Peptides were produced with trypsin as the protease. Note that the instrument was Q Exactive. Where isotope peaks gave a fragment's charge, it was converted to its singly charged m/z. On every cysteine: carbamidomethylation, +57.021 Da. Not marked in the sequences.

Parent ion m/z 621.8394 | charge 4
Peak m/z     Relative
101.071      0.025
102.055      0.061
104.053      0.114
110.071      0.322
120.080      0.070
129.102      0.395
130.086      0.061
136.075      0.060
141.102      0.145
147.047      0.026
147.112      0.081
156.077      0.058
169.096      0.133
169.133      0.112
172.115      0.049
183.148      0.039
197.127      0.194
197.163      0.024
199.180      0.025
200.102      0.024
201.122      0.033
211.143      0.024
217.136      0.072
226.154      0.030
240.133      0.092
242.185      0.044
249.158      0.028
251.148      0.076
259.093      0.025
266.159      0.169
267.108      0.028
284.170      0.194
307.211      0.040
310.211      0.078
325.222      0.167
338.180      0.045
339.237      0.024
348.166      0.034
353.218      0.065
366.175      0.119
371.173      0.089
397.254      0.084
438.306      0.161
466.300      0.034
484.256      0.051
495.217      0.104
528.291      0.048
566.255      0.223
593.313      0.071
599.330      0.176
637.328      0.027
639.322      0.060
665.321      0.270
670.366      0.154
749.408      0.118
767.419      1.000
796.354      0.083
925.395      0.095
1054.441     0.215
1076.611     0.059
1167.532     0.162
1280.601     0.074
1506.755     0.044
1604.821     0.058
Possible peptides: {"DLHEAVMEEIIKPVIPAAMLHK": "99%"}
Chemical formula: C112H186N28O31S2
Theoretical neutral mass: 2483.3280 Da
Precursor error: +0.2 ppm
Intensity explained: 88%
Bonds covered: 18 of 21
Observed mass: 2483.328 Da
Matched peaks: 102.06 (imm(E)); 104.05 (imm(M)); 110.07 (imm(H)); 129.10 (y1-H2O); 130.09 (y1-NH3); 141.10 (internal-PA-CO); 147.11 (y1); 169.10 (internal-PA); 169.13 (internal-PV-CO); 183.15 (internal-IP-CO); 197.13 (internal-PV); 201.12 (a2); 211.14 (internal-IP); 226.15 (internal-KP); 240.13 (internal-PAA); 242.19 (internal-IK); 251.15 (internal-LH); 259.09 (internal-EE); 266.16 (y2-H2O); 267.11 (internal-HE); 284.17 (y2); 310.21 (internal-PVI); 325.22 (internal-KPV); 338.18 (a3); 339.24 (internal-IKP); 348.17 (b3-H2O); 353.22 (internal-IPAA); 366.18 (b3); 371.17 (internal-PAAM); 397.25 (y3); 438.31 (internal-IKPV); 484.26 (internal-PAAML); 495.22 (b4); 528.29 (y4); 566.26 (b5); 599.33 (y5); 637.33 (a6); 665.32 (b6); 670.37 (y6); 767.42 (y7); 796.35 (b7); 925.40 (b8); 1054.44 (b9); 1076.61 (y10); 1167.53 (b10); 1280.60 (b11); 1604.82 (b14)